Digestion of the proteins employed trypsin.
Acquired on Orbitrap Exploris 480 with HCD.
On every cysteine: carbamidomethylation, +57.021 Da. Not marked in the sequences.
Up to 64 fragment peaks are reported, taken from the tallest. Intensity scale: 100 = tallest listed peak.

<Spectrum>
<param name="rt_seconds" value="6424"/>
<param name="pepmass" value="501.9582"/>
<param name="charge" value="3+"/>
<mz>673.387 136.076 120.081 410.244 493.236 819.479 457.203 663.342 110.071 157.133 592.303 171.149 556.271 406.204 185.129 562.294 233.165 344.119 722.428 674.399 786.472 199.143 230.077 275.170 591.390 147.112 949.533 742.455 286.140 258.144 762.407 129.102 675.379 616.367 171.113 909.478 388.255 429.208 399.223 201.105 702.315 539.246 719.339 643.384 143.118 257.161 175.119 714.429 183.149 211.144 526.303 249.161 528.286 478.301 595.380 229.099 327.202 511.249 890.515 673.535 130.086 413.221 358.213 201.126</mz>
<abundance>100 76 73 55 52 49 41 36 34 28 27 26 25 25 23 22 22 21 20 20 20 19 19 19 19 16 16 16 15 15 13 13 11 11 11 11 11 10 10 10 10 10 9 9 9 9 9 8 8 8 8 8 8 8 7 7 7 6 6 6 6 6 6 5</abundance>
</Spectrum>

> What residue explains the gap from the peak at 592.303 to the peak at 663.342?
The observed gap, 71.039, agrees with the residue mass of alanine (A), 71.037.

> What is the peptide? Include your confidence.
VVVSPLFVAVSGSSR
How sure: very high, 99%
Also possible: none in contention

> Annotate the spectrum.
175.12 y(1), 406.20 y(4), 493.24 y(5), 592.30 y(6), 663.34 y(7), 762.41 y(8), 909.48 y(9), 199.14 b(2), 595.38 b(6), 742.46 b(7), 171.15 a(2), 258.14 internal-AVS, 358.21 internal-PLF, 120.08 imm(F)
Probable co-eluting peptide: IAPMIALFK, charge 2, m/z 502.31; its peaks: 147.11 y(1), 185.13 b(2), 413.22 b(4), 478.30 y(4), 526.30 b(5), 591.39 y(5), 722.43 y(6), 819.48 y(7), 890.52 y(8)